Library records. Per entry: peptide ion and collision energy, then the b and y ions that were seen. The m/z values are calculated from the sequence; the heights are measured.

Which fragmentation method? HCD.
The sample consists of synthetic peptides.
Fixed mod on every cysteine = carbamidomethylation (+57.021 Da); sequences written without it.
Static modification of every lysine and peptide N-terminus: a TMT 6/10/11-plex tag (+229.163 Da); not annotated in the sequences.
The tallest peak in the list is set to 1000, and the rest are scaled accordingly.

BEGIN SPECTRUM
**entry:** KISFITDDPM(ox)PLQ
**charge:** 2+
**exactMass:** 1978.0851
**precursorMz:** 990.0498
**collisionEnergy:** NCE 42
# mz,Relative intensity,label
147.076,1000,y1
260.160,600,y2
357.213,530,y3
504.249,10,y4
574.876,120,b6 2+
587.428,890,b1
601.301,20,y5
632.389,380,b7 2+
689.903,900,b8 2+
700.512,260,b2
738.429,110,b9 2+
787.544,240,b3
934.613,280,b4
1047.697,130,b5
1148.744,40,b6
1263.771,140,b7
1378.798,190,b8
END SPECTRUM

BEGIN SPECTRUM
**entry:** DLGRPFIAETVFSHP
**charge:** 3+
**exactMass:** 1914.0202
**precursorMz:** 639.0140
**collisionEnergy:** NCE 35
# mz,Relative intensity,label
116.071,240,y1
253.130,100,y2
336.206,60,b4 2+
340.162,30,y3
345.197,110,b1
458.281,30,b2
514.808,70,b7 2+
515.303,40,b3
550.327,70,b8 2+
614.848,200,b9 2+
665.372,840,b10 2+
714.906,1000,b11 2+
788.440,740,b12 2+
831.956,690,b13 2+
1228.689,30,b9
1329.736,40,b10
1428.805,30,b11
END SPECTRUM

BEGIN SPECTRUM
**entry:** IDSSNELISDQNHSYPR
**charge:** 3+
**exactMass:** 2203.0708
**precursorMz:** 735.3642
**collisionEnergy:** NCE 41
# mz,Relative intensity,label
175.119,180,y1
272.172,340,y2
330.167,60,y5 2+
343.254,170,b1
387.188,10,y6 2+
435.235,160,y3
458.281,390,b2
508.731,10,y8 2+
522.267,340,y4
545.313,250,b3
552.247,30,y9 2+
632.345,290,b4
659.326,180,y5
746.388,680,b5
773.369,110,y6
875.431,1000,b6
901.427,260,y7
988.515,260,b7
1016.454,80,y8
1101.599,30,b8
1103.486,310,y9
1216.571,110,y10
1303.658,20,b10
1329.655,20,y11
END SPECTRUM

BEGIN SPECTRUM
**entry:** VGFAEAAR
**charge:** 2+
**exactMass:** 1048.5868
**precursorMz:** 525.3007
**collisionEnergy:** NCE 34
# mz,Relative intensity,label
175.119,1000,y1
246.156,50,y2
317.193,750,y3
329.239,440,b1
386.260,80,b2
446.236,30,y4
517.273,60,y5
533.328,140,b3
604.366,160,b4
664.341,40,y6
721.363,290,y7
733.408,390,b5
804.445,220,b6
875.482,170,b7
END SPECTRUM

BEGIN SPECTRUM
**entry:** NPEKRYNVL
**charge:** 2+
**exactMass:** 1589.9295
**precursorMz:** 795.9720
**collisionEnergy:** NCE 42
# mz,Relative intensity,label
231.170,90,y2
344.213,1000,b1
345.213,50,y3
441.266,60,b2
464.287,40,b4 2+
511.321,140,y6 2+
570.308,200,b3
623.869,50,b6 2+
624.369,180,y8 2+
664.378,110,y5
680.891,210,b7 2+
730.425,50,b8 2+
1021.636,280,y6
1247.731,350,y8
END SPECTRUM

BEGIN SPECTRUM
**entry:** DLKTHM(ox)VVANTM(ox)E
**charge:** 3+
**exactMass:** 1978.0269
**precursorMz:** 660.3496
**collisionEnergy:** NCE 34
# mz,Relative intensity,label
148.060,140,y1
295.096,430,y2
345.197,151,b1
396.144,161,y3
408.273,75,b3 2+
458.281,107,b2
458.797,172,b4 2+
510.186,22,y4
527.326,1000,b5 2+
600.844,774,b6 2+
650.378,688,b7 2+
699.913,494,b8 2+
735.431,333,b9 2+
792.453,333,b10 2+
815.539,22,b3
842.976,43,b11 2+
916.587,22,b4
1053.646,22,b5
END SPECTRUM

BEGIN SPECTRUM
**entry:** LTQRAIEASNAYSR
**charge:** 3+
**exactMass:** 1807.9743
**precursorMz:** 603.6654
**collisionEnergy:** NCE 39
# mz,Relative intensity,label
175.119,570,y1
262.151,120,y2
343.254,230,b1
364.734,340,b4 2+
400.253,70,b5 2+
425.214,100,y3
444.302,220,b2
456.795,60,b6 2+
496.251,120,y4
521.316,300,b7 2+
556.835,140,b8 2+
572.361,130,b3
600.351,280,b9 2+
610.294,130,y5
619.318,30,y11 2+
657.372,1000,b10 2+
683.347,30,y12 2+
692.891,530,b11 2+
697.326,250,y6
728.462,20,b4
733.871,130,y13 2+
768.363,400,y7
774.423,100,b12 2+
817.939,160,b13 2+
897.406,340,y8
1010.490,120,y9
1081.527,160,y10
1112.662,10,b8
1199.695,10,b9
END SPECTRUM